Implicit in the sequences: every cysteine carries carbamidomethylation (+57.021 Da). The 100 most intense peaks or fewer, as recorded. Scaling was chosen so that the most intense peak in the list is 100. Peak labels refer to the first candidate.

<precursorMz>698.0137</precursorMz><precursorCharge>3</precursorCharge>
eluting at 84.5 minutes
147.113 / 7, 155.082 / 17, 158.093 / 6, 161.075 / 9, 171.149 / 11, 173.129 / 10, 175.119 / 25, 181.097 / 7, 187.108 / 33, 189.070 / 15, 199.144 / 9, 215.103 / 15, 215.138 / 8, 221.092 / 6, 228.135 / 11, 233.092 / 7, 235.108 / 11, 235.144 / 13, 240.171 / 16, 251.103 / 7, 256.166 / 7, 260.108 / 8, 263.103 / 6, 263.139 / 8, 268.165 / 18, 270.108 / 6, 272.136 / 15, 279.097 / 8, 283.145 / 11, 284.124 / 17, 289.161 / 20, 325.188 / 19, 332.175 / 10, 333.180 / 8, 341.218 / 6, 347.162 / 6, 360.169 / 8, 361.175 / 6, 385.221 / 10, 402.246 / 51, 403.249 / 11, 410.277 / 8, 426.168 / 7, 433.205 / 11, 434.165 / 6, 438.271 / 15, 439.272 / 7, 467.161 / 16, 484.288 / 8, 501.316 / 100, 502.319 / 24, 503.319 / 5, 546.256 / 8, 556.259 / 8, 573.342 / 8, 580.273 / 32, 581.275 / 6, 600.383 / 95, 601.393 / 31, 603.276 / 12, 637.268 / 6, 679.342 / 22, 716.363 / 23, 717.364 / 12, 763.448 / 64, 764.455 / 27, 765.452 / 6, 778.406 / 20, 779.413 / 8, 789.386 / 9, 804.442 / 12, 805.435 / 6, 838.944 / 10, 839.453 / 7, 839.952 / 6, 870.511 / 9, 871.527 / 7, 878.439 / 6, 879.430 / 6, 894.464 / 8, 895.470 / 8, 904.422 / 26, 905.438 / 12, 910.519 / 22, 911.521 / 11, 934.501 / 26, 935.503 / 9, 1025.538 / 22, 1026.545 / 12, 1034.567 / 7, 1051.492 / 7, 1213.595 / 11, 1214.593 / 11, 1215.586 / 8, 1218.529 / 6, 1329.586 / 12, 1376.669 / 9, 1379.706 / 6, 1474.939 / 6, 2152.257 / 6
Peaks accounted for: [(155.082, "internal PG"), (158.093, "y1-NH3"), (171.149, "internal VV-CO"), (175.119, "y1"), (199.144, "internal VV"), (221.092, "internal YG"), (228.135, "internal LN"), (235.108, "internal DF-CO"), (235.144, "internal YV-CO"), (251.103, "a2"), (263.103, "internal DF"), (263.139, "internal YV"), (268.165, "internal PGI"), (270.108, "internal DPG"), (272.136, "y2-NH3"), (279.097, "b2"), (289.161, "y2"), (325.188, "internal PGIG"), (341.218, "internal GIGI"), (385.221, "y3-NH3"), (402.246, "y3"), (403.249, "y3 isotope"), (426.168, "internal DFY"), (438.271, "internal PGIGI"), (439.272, "internal PGIGI isotope"), (467.161, "internal YGMD"), (484.288, "y4-NH3"), (501.316, "y4"), (502.319, "y4 isotope"), (503.319, "y4 2nd isotope"), (546.256, "b5"), (600.383, "y5"), (603.276, "b6"), (716.363, "b7"), (717.364, "b7 isotope"), (763.448, "y6"), (764.455, "y6 isotope"), (765.452, "y6 2nd isotope"), (879.430, "b8"), (910.519, "y7"), (911.521, "y7 isotope"), (1025.538, "y8"), (1026.545, "y8 isotope"), (1213.595, "y10"), (1214.593, "y10 isotope"), (1215.586, "y10 2nd isotope"), (1329.586, "b12"), (1376.669, "y11")]
Sequence: YDPGIGIYGMDFYVVLNR
ID confidence: 99%
Mods: none
Formula: C98H142N22O27S
Calculated monoisotopic mass: 2091.0135 Da
Precursor error: +2.7 ppm
Backbone bonds with an ion: 13 of 17
Neutral mass: 2091.019 Da
Residues the ladder does not order: Y1-D2, P3-I5, G9-M10
Likely co-fragmented peptide: GMAMNLDVDNVGVVVFGNDK, 3+, precursor 698.67. Ions: y1 147.113, b2 189.070, b3 260.108, y4 433.205, y5 580.273, y6 679.342, y7 778.406, y9 934.501

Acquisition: The enzyme used for digestion was trypsin. The data were collected using HCD fragmentation.